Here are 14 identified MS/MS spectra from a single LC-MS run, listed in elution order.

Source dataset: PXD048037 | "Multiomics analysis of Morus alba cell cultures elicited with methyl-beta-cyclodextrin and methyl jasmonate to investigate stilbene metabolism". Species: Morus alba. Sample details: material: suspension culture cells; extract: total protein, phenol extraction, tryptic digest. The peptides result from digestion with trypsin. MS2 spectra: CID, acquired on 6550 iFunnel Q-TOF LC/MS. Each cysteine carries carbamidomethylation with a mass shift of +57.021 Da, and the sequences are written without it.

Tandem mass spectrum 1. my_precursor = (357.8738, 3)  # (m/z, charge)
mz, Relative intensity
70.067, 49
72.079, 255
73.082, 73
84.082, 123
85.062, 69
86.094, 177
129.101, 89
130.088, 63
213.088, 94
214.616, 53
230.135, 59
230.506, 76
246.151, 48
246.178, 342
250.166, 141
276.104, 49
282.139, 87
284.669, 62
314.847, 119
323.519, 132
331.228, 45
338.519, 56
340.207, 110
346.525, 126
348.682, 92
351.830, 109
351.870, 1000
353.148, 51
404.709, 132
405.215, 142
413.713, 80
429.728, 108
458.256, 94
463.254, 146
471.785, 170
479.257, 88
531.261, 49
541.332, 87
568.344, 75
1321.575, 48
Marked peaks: 246.178 [y2]; 458.256 [y4]; 471.785 [y8²⁺]; 413.713 [b7²⁺]; 463.254 [b8²⁺]; 129.101 [y1-H2O]; 130.088 [y1-NH3]; 568.344 [y5-H2O]; 284.669 [y5-H2O²⁺]; 404.709 [b7-H2O²⁺]; 351.870 [precursor-H2O³⁺]; 72.079 [imm(V)]
Call: EEVKKPDVK, 0.90
Error: +2.2 ppm
From protein: SHSP domain-containing protein (L484_006026, W9QE87)

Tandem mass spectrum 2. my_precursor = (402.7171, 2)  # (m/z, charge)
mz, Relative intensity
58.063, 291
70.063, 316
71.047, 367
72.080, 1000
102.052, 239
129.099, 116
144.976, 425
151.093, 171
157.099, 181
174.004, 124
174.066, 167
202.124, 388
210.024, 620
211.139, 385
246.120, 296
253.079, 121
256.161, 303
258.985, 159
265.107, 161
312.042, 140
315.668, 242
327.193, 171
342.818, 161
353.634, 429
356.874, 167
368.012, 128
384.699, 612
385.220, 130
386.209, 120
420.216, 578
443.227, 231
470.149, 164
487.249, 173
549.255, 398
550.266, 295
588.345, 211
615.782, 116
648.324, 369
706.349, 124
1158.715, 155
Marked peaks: 420.216 [y4]; 549.255 [y5]; 648.324 [y6]; 157.099 [b2]; 256.161 [b3]; 129.099 [a2]; 72.080 [imm(V)]
Call: VGVETSGR, 0.90
Error: +7.3 ppm
From protein: Fe-S metabolism associated domain-containing protein (L484_020221, W9SBQ9)

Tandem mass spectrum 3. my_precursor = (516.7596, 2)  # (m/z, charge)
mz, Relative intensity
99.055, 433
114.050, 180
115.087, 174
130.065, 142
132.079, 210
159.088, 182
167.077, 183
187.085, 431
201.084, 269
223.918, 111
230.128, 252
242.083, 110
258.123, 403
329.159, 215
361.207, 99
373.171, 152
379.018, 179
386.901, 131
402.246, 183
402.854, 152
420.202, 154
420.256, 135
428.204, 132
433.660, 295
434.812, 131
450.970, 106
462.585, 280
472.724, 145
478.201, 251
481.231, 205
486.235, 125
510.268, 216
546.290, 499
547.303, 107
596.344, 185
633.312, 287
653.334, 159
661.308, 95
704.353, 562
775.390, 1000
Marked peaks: 546.290 [y5]; 633.312 [y6]; 704.353 [y7]; 775.390 [y8]; 481.231 [y9²⁺]; 258.123 [b2]; 329.159 [b3]; 472.724 [y9-NH3²⁺]; 230.128 [a2]; 373.171 [SPST internal]
Call: AWAASPSTNK, 0.90
Error: +1.0 ppm
From protein: Hsp70-binding protein 1 (L484_009458, W9RWP5)

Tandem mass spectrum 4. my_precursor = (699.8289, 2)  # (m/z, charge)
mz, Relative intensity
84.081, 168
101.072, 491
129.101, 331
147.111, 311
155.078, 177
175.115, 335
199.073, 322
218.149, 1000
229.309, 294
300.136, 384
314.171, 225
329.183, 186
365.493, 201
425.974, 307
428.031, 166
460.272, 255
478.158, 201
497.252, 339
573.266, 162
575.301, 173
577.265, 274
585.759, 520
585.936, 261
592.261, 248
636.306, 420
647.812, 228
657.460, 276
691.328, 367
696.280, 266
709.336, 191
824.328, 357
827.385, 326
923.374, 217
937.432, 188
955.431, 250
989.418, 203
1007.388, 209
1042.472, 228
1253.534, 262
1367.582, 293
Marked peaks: 147.111 [y1]; 218.149 [y2]; 460.272 [y4]; 575.301 [y5]; 827.385 [y7]; 955.431 [y8]; 1042.472 [y9]; 585.759 [y10²⁺]; 709.336 [b6]; 129.101 [y1-H2O]; 937.432 [y8-H2O]; 577.265 [y10-NH3²⁺]; 329.183 [a3]; 314.171 [LEA internal]; 84.081 [imm(K-NH3)]
Call: DIQSQHDDLEAK, 0.99
Error: +0.7 ppm
From protein: DNA repair protein recA-3-like protein (L484_027294, W9QJR4)

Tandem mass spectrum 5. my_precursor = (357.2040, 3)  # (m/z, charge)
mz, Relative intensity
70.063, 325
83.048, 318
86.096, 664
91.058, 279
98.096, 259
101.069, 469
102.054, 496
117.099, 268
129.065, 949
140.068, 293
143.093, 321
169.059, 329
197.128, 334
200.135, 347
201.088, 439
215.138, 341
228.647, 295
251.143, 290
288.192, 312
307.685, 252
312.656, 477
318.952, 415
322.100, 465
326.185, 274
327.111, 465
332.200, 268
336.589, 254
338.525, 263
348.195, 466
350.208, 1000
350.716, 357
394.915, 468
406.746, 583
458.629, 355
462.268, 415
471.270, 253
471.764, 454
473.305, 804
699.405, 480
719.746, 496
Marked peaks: 473.305 [y4]; 699.405 [y6]; 350.208 [y6²⁺]; 406.746 [y7²⁺]; 471.270 [y8²⁺]; 129.065 [b2]; 228.647 [y4-NH3²⁺]; 462.268 [y8-H2O²⁺]; 70.063 [imm(P)]; 86.096 [imm(L/I)]; 102.054 [imm(E)]
Call: GAEIPEPTKK, 0.90
Error: +8.1 ppm
From protein: YTH domain-containing family protein (L484_005073, W9RKE2)

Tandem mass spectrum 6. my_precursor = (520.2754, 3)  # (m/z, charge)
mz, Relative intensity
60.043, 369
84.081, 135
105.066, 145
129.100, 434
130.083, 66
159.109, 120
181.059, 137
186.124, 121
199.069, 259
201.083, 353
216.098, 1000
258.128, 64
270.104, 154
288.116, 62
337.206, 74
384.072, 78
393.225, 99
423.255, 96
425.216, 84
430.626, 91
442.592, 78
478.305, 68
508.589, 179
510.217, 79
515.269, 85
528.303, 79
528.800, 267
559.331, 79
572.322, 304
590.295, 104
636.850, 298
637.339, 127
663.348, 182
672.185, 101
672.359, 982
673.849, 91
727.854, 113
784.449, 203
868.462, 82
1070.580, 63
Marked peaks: 784.449 [y7]; 528.800 [y10²⁺]; 572.322 [y11²⁺]; 636.850 [y12²⁺]; 672.359 [y13²⁺]; 216.098 [b2]; 663.348 [y13-H2O²⁺]; 199.069 [b2-NH3]; 270.104 [b3-NH3]; 60.043 [a1]; 186.124 [GK internal]; 288.116 [AES internal]; 84.081 [imm(K-NH3)]
Call: SQAESSGKPQVAIEK, 0.90
Error: +2.9 ppm
From protein: Elongation factor Ts, mitochondrial (EFTS, W9S906)

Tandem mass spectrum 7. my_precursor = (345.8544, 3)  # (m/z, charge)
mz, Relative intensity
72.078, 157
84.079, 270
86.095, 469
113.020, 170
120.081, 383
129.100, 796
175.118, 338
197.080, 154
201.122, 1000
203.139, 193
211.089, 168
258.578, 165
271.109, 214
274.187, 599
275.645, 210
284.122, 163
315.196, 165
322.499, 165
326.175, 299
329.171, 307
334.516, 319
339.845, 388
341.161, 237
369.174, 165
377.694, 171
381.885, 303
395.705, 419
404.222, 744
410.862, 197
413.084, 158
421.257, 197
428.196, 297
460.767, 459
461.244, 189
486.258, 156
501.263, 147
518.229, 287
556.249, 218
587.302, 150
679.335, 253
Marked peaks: 175.118 [y1]; 274.187 [y2]; 421.257 [y3]; 679.335 [y5]; 404.222 [y6²⁺]; 460.767 [y7²⁺]; 486.258 [b4]; 395.705 [y6-NH3²⁺]; 201.122 [a2]; 339.845 [precursor-H2O³⁺]; 72.078 [imm(V)]; 86.095 [imm(L/I)]; 120.081 [imm(F)]
Call: DLKEEFVR, 0.99
Error: +1.6 ppm
From protein: argininosuccinate synthase (L484_002180, W9S1K2)

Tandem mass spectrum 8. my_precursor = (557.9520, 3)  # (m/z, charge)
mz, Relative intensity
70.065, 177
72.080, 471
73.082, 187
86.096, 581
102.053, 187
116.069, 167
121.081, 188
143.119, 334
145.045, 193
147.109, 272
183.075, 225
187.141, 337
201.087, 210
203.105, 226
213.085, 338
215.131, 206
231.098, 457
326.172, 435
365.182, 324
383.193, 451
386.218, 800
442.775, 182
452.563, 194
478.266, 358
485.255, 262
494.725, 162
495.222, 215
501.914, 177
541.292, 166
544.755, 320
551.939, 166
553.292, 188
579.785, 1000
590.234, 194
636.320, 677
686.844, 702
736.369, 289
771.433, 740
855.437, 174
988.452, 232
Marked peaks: 988.452 [y9]; 494.725 [y9²⁺]; 579.785 [y11²⁺]; 636.320 [y12²⁺]; 686.844 [y13²⁺]; 736.369 [y14²⁺]; 201.087 [b2]; 116.069 [y2-NH3²⁺]; 183.075 [b2-H2O]; 383.193 [b4-H2O]; 551.939 [precursor-H2O³⁺]; 70.065 [imm(P)]; 72.080 [imm(V)]; 86.096 [imm(L/I)]
Call: EAVTLAVGHYGDNPTK, 0.90
Error: +4.6 ppm
From protein: UBA domain-containing protein (L484_011477, W9RG95)

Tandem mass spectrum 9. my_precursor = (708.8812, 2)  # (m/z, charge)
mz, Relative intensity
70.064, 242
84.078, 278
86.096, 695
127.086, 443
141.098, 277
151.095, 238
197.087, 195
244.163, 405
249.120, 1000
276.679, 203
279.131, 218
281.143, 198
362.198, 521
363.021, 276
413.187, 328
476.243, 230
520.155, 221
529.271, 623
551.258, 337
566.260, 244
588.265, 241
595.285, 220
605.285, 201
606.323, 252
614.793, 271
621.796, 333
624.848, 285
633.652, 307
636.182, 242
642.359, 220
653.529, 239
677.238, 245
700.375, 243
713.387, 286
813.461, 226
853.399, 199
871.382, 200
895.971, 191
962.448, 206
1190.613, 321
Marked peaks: 529.271 [y4]; 642.359 [y5]; 713.387 [y6]; 249.120 [b2]; 362.198 [b3]; 476.243 [b4]; 605.285 [b5]; 588.265 [b5-NH3]; 700.375 [precursor-NH3²⁺]; 70.064 [imm(P)]; 86.096 [imm(L/I)]
Call: TFLNEVAIEPQR, 0.99
Error: +4.9 ppm
From protein: FHA domain-containing protein DDL (L484_017800, W9QXP5)

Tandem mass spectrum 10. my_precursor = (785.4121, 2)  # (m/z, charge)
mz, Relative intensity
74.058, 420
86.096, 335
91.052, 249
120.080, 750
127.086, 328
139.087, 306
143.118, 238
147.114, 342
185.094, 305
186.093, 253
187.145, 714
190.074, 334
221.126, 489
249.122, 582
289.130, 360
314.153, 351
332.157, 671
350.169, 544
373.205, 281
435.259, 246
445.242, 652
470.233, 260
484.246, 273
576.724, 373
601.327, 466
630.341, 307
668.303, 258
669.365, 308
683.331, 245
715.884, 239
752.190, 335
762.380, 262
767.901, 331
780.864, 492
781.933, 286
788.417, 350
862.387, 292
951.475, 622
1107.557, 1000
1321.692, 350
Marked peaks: 147.114 [y1]; 788.417 [y7]; 951.475 [y8]; 1107.557 [y10]; 1321.692 [y12]; 249.122 [b2]; 350.169 [b3]; 332.157 [b3-H2O]; 445.242 [b4-H2O]; 601.327 [b6-H2O]; 221.126 [a2]; 373.205 [TTIG internal]; 74.058 [imm(T)]; 86.096 [imm(L/I)]; 120.080 [imm(F)]
Call: FTTIGVYLEDNAVK, 0.90
Error: +0.7 ppm

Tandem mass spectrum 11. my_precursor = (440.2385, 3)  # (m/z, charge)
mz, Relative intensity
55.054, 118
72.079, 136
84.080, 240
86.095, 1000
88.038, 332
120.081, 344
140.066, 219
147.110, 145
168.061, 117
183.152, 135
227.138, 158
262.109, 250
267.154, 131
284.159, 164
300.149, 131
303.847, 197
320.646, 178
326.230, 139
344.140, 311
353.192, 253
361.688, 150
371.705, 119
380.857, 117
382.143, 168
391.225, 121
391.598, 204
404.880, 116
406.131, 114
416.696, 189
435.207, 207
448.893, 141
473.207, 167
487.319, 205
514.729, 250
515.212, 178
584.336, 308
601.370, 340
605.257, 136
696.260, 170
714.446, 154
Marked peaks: 147.110 [y1]; 487.319 [y5]; 601.370 [y6]; 714.446 [y7]; 344.140 [b3]; 605.257 [b5]; 584.336 [y6-NH3]; 473.207 [b4-H2O]; 88.038 [a1]; 72.079 [imm(V)]; 84.080 [imm(K-NH3)]; 86.095 [imm(L/I)]; 120.081 [imm(F)]
Call: DDLFNINAGIVK, 0.90
Error: +0.6 ppm

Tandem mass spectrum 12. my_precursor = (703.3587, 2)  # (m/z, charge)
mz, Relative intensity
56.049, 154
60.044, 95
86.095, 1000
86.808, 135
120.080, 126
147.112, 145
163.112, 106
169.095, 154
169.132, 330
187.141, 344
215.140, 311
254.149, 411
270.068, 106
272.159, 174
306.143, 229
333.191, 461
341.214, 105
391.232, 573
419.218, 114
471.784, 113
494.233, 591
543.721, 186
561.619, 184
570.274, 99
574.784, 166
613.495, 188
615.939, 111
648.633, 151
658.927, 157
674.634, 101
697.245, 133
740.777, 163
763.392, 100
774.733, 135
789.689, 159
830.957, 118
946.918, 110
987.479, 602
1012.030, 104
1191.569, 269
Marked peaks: 147.112 [y1]; 333.191 [y2]; 987.479 [y8]; 494.233 [y8²⁺]; 1191.569 [y10]; 215.140 [b2]; 272.159 [b3]; 254.149 [b3-H2O]; 187.141 [a2]; 306.143 [TGF internal]; 86.095 [imm(L/I)]; 120.080 [imm(F)]
Call: ITGFPVIDDDWK, 0.90
Error: +7.3 ppm

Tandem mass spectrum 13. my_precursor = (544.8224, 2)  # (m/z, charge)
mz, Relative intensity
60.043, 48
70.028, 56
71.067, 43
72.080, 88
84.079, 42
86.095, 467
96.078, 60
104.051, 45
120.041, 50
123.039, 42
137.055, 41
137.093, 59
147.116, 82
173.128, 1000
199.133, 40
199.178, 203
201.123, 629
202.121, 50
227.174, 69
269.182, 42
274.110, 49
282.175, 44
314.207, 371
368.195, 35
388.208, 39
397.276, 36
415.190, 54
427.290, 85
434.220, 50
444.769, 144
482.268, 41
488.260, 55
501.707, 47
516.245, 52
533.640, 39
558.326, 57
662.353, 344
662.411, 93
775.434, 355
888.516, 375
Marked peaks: 662.353 [y5]; 775.434 [y6]; 888.516 [y7]; 201.123 [b2]; 314.207 [b3]; 427.290 [b4]; 173.128 [a2]; 227.174 [II internal]; 516.245 [WDLT internal]; 60.043 [imm(S)]; 84.079 [imm(K-NH3)]; 86.095 [imm(L/I)]
Call: SIILWDLTK, 0.90
Error: +2.3 ppm
From protein: RACK1-like protein (A0A192GQJ1)

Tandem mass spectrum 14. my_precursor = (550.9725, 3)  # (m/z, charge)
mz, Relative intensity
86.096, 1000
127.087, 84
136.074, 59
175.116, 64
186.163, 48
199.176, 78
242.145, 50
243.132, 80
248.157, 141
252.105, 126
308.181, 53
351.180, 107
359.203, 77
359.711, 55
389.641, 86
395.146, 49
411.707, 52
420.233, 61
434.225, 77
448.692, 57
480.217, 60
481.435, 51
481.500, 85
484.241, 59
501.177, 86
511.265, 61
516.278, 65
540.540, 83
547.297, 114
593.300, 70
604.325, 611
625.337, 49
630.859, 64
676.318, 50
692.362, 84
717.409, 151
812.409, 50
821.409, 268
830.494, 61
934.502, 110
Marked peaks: 248.157 [y2]; 434.225 [y4]; 547.297 [y5]; 604.325 [y6]; 717.409 [y7]; 359.203 [y7²⁺]; 830.494 [y8]; 252.105 [b2]; 351.180 [b3]; 480.217 [b4]; 593.300 [b5]; 692.362 [b6]; 821.409 [b7]; 934.502 [b8]; 243.132 [EL internal]; 86.096 [imm(L/I)]
Call: NHVELVELLGIADTK, 0.99
Error: -1.9 ppm
From protein: serine--tRNA ligase (L484_001167, W9RWJ2)